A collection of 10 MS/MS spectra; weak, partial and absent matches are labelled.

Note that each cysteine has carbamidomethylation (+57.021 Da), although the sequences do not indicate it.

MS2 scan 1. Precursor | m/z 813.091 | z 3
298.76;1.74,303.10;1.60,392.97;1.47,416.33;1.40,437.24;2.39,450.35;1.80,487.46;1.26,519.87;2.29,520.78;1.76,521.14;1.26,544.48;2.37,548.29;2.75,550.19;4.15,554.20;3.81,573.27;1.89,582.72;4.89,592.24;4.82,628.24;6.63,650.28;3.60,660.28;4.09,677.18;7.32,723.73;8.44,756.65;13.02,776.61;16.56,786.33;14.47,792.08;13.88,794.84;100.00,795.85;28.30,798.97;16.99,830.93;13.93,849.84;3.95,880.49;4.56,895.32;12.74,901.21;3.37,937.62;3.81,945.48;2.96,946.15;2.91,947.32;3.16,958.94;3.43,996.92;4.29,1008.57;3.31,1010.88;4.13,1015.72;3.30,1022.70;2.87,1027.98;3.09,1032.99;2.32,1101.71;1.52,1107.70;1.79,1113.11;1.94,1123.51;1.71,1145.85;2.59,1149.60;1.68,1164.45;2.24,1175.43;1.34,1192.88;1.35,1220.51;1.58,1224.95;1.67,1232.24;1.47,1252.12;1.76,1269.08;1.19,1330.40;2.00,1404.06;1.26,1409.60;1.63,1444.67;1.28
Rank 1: HYTSAIDIWSVGVIFAELM[+15.9949]LR
Reliability: 90%
Backbone bonds with an ion: 7 of 20; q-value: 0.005; Protein match: Serine/threonine-protein kinase KIN28 (KIN28, P06242); Protein positions: 181-201; Organism: Saccharomyces cerevisiae
Annotated peaks: 548.29: y4; 677.18: y5; 895.32: y7; 1008.57: y8; 554.20: y9++; 1164.45: y10; 582.72: y10++; 901.21: b8; 1330.40: b12; 945.48: b17++; 660.28: y5-NH3; 628.24: b11-H2O++

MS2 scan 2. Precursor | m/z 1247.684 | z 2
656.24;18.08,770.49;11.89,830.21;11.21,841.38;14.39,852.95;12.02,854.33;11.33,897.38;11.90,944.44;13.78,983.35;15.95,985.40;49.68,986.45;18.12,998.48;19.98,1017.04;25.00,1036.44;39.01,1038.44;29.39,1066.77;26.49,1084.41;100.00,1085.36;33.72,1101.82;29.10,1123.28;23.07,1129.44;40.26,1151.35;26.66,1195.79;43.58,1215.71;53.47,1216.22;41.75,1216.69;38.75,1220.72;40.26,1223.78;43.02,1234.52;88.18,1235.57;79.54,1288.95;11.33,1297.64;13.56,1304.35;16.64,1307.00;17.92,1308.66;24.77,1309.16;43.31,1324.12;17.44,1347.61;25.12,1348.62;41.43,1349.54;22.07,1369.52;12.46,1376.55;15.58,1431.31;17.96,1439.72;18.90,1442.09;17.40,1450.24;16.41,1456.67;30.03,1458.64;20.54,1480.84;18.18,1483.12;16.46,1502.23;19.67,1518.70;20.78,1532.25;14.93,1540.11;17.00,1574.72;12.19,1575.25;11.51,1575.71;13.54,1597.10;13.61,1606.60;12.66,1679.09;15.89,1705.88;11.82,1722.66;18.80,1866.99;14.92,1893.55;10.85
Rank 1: GLILTMGSFGGLIPTPLLATYSGSK
Reliability: 60%
Annotated peaks: 1036.44: y10; 1234.52: y12; 1347.61: y13; 1574.72: y16; 1458.64: b15; 1129.44: b12-H2O; 1235.57: y12 13C

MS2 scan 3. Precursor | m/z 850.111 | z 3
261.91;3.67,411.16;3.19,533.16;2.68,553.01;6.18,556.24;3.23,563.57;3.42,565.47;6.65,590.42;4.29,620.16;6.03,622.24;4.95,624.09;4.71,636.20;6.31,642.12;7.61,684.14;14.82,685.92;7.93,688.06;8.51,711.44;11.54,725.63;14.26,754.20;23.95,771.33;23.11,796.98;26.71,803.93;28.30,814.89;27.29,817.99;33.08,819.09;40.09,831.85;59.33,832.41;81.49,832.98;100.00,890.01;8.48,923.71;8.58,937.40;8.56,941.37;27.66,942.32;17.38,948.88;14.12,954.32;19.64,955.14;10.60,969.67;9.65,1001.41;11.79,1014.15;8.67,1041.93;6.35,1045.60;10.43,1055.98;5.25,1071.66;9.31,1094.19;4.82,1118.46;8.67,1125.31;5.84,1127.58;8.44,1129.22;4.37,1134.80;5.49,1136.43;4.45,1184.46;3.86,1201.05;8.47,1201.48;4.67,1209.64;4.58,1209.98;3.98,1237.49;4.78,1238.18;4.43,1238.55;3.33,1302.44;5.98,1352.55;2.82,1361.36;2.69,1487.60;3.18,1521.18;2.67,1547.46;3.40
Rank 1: MYAQFITVGLLLASVGLSMYENK
Reliability: 90%
Backbone bonds with an ion: 11 of 22; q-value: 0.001; Protein match: Respiratory supercomplex factor 2, mitochondrial (RCF2, P53721); Protein positions: 152-174; Organism: Saccharomyces cerevisiae
Annotated peaks: 553.01: y4; 684.14: y5; 771.33: y6; 941.37: y8; 1127.58: y21++; 754.20: b6; 954.32: b8; 1237.49: b11; 711.44: b13++; 832.98: b16++; 1201.48: b22++; 1118.46: y21-H2O++; 624.09: b5-NH3; 937.40: b8-NH3; 942.32: y8 13C; 955.14: b8 13C

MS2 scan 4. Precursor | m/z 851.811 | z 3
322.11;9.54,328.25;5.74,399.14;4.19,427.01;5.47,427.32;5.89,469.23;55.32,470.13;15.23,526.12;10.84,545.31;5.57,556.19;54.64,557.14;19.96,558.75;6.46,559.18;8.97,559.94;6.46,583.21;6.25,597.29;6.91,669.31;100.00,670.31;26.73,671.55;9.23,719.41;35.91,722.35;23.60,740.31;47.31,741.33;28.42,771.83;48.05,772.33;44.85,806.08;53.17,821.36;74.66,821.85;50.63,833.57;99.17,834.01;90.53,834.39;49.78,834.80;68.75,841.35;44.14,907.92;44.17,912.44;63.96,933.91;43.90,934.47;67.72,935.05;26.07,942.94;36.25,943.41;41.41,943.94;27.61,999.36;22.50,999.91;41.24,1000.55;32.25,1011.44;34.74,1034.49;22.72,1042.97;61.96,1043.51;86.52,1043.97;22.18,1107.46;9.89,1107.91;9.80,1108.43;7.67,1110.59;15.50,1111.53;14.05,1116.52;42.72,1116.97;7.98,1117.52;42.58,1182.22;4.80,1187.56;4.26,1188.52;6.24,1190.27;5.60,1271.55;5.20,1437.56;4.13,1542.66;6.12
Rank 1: VQVIAQHLNLPTEVVATAISFFR
Reliability: 99%
Backbone bonds with an ion: 11 of 22; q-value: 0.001; Protein match: Cyclin CCL1 (CCL1, P37366); Protein positions: 124-146; Organism: Saccharomyces cerevisiae
Annotated peaks: 322.11: y2; 469.23: y3; 556.19: y4; 669.31: y5; 740.31: y6; 841.35: y7; 912.44: y8; 1011.44: y9; 1110.59: y10; 1437.56: y13; 719.41: y13++; 559.18: b10++; 1542.66: b14; 771.83: b14++; 821.36: b15++; 907.92: b17++; 943.41: b18++; 999.91: b19++; 1043.51: b20++; 1190.27: b22++; 933.91: b18-H2O++; 1107.46: b21-H2O++; 722.35: b13++ or y6-H2O; 1034.49: b20-NH3++ or b20-H2O++; 1116.52: b10 or b21++; 470.13: y3 13C; 557.14: y4 13C; 670.31: y5 13C; 741.33: y6 13C

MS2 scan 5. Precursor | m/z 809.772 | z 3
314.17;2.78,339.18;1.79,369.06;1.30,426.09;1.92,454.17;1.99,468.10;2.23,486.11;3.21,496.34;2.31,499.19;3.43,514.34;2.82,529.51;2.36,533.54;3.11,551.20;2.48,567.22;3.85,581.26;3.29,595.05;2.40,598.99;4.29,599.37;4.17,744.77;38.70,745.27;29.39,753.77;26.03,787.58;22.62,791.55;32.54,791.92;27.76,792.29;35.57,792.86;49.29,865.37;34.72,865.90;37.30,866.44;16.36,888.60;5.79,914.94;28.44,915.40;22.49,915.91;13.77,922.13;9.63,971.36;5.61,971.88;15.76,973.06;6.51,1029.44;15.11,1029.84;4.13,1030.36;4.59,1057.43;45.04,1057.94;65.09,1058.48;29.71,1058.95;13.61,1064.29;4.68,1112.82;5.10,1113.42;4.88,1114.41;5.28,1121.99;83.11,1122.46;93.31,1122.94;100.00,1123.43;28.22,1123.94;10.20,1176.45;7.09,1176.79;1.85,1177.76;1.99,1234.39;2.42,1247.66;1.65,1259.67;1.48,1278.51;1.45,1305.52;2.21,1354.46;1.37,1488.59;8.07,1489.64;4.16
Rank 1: ALEGDLVAVELLVVDDVWESKK
Reliability: 90%
Backbone bonds with an ion: 6 of 21; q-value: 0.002; Protein match: Protein SSD1 (SSD1, P24276); Protein positions: 397-418; Organism: Saccharomyces cerevisiae
Annotated peaks: 865.90: y15++; 914.94: y16++; 971.88: y17++; 1029.44: y18++; 1057.94: y19++; 1122.46: y20++; 314.17: b3; 486.11: b5; 599.37: b6; 468.10: b5-H2O; 581.26: b6-H2O

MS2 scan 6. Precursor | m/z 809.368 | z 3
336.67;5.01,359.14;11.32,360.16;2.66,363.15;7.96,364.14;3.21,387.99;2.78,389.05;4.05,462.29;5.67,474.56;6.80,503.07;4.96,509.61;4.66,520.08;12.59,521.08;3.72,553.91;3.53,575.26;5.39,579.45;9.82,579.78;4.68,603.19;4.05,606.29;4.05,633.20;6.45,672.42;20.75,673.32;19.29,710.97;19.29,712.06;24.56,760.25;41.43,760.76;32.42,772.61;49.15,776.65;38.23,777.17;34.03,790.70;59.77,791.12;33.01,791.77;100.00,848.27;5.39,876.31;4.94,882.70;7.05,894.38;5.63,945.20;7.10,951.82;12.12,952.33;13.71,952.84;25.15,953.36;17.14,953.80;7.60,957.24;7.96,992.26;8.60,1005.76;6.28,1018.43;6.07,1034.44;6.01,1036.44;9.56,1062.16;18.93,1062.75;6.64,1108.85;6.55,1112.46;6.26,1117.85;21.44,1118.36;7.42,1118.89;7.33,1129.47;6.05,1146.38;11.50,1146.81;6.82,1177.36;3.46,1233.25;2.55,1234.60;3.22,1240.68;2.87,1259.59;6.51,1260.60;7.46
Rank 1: DKSQTDETLWDTDEEIELMK
Reliability: 90%
Backbone bonds with an ion: 3 of 19; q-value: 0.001; Protein match: Pre-mRNA-splicing factor SLU7 (SLU7, Q02775); Protein positions: 201-220; Organism: Saccharomyces cerevisiae
Annotated peaks: 520.08: y4; 876.31: y14++; 710.97: b12++; 521.08: y4 13C

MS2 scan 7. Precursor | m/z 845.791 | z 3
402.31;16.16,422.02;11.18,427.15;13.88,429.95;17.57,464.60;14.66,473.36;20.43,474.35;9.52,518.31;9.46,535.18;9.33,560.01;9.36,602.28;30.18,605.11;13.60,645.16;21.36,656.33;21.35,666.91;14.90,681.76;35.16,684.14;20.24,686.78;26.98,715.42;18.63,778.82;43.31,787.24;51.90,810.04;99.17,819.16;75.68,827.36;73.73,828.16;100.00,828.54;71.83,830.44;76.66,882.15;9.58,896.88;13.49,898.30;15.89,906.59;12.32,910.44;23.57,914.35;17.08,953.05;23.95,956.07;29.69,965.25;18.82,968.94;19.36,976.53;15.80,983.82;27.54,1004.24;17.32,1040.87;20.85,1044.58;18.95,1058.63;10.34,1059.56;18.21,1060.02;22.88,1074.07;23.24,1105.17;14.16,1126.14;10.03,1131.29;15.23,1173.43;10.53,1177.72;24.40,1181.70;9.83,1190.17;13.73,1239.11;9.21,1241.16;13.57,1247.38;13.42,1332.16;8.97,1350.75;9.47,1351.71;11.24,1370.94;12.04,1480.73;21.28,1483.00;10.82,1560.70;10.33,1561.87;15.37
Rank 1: FILELIETVYEEILDLEANLR
Reliability: 90%
Backbone bonds with an ion: 7 of 20; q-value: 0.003; Protein match: Deadenylation-dependent mRNA-decapping factor PAT1 (PAT1, P25644); Protein positions: 477-497; Organism: Saccharomyces cerevisiae
Annotated peaks: 402.31: y3; 473.36: y4; 602.28: y5; 715.42: y6; 830.44: y7; 1058.63: b9; 1350.75: b11; 666.91: b11-H2O++

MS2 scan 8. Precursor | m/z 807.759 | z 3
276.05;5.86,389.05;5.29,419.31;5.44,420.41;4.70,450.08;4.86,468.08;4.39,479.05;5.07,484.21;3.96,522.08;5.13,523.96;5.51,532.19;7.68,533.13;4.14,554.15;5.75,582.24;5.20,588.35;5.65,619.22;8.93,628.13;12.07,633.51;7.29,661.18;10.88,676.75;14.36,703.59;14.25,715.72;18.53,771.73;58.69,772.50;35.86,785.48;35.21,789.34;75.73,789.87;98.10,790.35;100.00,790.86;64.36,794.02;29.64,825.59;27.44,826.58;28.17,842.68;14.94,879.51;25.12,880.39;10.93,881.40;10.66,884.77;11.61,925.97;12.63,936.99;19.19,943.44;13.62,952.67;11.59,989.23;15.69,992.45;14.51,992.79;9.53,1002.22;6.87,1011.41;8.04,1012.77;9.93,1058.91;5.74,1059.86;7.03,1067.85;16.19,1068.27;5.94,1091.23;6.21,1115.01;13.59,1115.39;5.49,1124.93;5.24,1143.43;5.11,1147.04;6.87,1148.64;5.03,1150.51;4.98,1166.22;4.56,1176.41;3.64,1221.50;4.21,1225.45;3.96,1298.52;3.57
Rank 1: HYTSAIDIWSVGVIFAELMLR
Reliability: 90%
Backbone bonds with an ion: 6 of 20; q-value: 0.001; Protein match: Serine/threonine-protein kinase KIN28 (KIN28, P06242); Protein positions: 181-201; Organism: Saccharomyces cerevisiae
Annotated peaks: 419.31: y3; 661.18: y5; 879.51: y7; 992.45: y8; 1148.64: y10; 715.72: b13++; 771.73: b14++; 1067.85: b19++; 1115.01: b20-H2O++; 880.39: y7 13C

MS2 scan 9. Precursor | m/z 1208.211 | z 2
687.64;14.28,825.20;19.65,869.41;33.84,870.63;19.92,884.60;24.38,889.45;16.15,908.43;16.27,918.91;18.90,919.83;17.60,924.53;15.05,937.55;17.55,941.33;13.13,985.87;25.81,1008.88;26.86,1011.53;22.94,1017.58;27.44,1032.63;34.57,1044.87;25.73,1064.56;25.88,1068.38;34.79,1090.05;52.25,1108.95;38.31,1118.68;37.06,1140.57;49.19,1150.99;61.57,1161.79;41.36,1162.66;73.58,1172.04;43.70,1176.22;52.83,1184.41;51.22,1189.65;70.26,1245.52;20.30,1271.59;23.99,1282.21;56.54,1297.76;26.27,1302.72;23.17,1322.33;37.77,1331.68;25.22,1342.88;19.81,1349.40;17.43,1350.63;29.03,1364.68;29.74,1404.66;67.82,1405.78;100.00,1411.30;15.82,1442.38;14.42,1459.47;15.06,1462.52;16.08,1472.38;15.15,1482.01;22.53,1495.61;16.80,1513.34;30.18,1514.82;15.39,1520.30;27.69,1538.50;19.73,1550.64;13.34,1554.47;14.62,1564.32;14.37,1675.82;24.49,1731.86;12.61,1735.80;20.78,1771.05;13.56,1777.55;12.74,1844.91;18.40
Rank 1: ISNLTVINGVPIWALIFYLLR
Reliability: 60%
Annotated peaks: 937.55: y7; 1008.88: y8; 1108.95: b11; 884.60: a9

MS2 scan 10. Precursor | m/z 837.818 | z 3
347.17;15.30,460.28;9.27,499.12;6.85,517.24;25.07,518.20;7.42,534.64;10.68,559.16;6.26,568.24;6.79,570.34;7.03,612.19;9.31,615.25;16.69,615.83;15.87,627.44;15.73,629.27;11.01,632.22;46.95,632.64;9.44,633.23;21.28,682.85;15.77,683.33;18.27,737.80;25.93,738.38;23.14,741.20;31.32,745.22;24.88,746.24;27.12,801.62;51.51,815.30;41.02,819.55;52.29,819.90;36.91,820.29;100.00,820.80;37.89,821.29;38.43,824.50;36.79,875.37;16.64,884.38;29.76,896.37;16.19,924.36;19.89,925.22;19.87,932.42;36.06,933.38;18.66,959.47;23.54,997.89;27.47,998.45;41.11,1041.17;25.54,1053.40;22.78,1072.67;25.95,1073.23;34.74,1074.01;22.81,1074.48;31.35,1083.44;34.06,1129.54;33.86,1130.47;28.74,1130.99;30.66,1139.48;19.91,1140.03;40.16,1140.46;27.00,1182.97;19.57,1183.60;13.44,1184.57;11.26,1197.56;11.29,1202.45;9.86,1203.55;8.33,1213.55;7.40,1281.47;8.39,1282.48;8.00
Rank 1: GKPNSTVLATTAGALGLLTLDGIISK
Reliability: 90%
Backbone bonds with an ion: 10 of 25; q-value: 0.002; Protein match: Mitochondrial outer membrane protein OM14 (OM14, P38325); Protein positions: 100-125; Organism: Saccharomyces cerevisiae
Annotated peaks: 347.17: y3; 460.28: y4; 517.24: y5; 632.22: y6; 745.22: y7; 959.47: y9; 1072.67: y10; 1129.54: y11; 884.38: b19++; 998.45: b21++; 1083.44: b23++; 1140.03: b24++; 1182.97: b25++; 499.12: y5-H2O; 615.25: y6-NH3; 568.24: b6-NH3; 1053.40: b11-NH3; 682.85: b15-H2O++; 824.50: b18-H2O++; 518.20: y5 13C; 1130.47: y11 13C

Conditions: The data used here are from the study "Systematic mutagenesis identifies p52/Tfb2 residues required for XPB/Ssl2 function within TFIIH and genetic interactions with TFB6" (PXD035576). Sampled organism(s): Saccharomyces cerevisiae. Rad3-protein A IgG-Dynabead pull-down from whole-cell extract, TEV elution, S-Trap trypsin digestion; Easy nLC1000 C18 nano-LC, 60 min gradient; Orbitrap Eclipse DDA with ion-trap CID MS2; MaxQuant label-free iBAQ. The proteins had been digested by trypsin. Acquisition was done on Orbitrap Eclipse. Expect fragment mass errors of up to 0.5 m/z.